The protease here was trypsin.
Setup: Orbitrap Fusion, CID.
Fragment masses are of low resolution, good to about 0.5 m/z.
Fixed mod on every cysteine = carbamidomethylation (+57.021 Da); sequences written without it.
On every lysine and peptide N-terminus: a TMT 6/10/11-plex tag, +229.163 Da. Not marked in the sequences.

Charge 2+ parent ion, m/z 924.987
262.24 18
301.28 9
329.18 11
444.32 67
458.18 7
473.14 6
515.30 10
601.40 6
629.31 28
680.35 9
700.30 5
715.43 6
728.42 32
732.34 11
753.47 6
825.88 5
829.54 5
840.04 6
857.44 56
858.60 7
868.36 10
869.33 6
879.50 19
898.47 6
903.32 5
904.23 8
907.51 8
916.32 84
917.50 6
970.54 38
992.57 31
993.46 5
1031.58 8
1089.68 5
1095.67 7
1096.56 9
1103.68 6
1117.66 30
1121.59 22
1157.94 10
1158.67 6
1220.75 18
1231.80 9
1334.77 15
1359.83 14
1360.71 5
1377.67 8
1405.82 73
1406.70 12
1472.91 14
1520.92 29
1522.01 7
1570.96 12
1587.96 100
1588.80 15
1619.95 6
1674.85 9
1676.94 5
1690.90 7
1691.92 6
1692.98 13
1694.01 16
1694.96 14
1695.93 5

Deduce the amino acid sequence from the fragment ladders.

Converting the precursor at m/z 924.987 (2+) to neutral mass gives 1847.959 Da.

Reading from the C-terminal end, the y series starts at water plus a proton (19.018):
y2 262.24: +243.22 = a gap that may be D + Q, or E + N, or G + W, or R + S (this step gives no order)
y? 732.34: +470.10 = a gap that may be K(+229.16) + L/I (this step gives no order)
y? 879.50: +147.16 = F
y? 992.57: +113.07 = L/I
y? 1121.59: +129.02 = E
y? 1220.75: +99.16 = V
y? 1334.77: +114.02 = N
y? 1405.82: +71.05 = A
y? 1520.92: +115.10 = D
Delta (MH+ - last y): 328.05 = V with the terminal +229.16

b ladder, starting at 1.007 for a proton, read from the N-terminus:
b1 329.18: +328.17 = V with the terminal +229.16
b2 444.32: +115.14 = D
b3 515.30: +70.98 = A
b4 629.31: +114.01 = N
b5 728.42: +99.11 = V
b6 857.44: +129.02 = E
b7 970.54: +113.10 = L/I
b8 1117.66: +147.12 = F
b9 1231.80: +114.14 = N
b10 1359.83: +128.03 = Q
b11 1472.91: +113.08 = L/I
b12 1587.96: +115.05 = D
b13 1674.85: +86.89 = S
From the final b ion to the whole peptide (MH+ minus water): 156.11 = R

The peptide that matches is VDANVELFNQIDSR, with a calculated mass of 1847.958 Da. The mass differences alone cannot distinguish L from I.

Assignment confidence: firm, 99%
Marked peaks:
1587.96: b12
916.32: precursor-H2O++
1405.82: y12
444.32: b2
857.44: b6
970.54: b7
728.42: b5
992.57: y8
1117.66: b8
1520.92: y13
629.31: b4
1121.59: y9
879.50: y7
1220.75: y10
262.24: y2
1588.80: b12 isotope
1334.77: y11
1359.83: b10
1472.91: b11
1570.96: b12-NH3
1406.70: y12 isotope
732.34: y6
329.18: b1
515.30: b3
1231.80: b9
301.28: a1
1674.85: b13
1522.01: y13 isotope
858.60: b6 isotope
715.43: y6-NH3
1103.68: y9-H2O
829.54: a6
1360.71: b10 isotope
993.46: y8 isotope
1089.68: a8
700.30: a5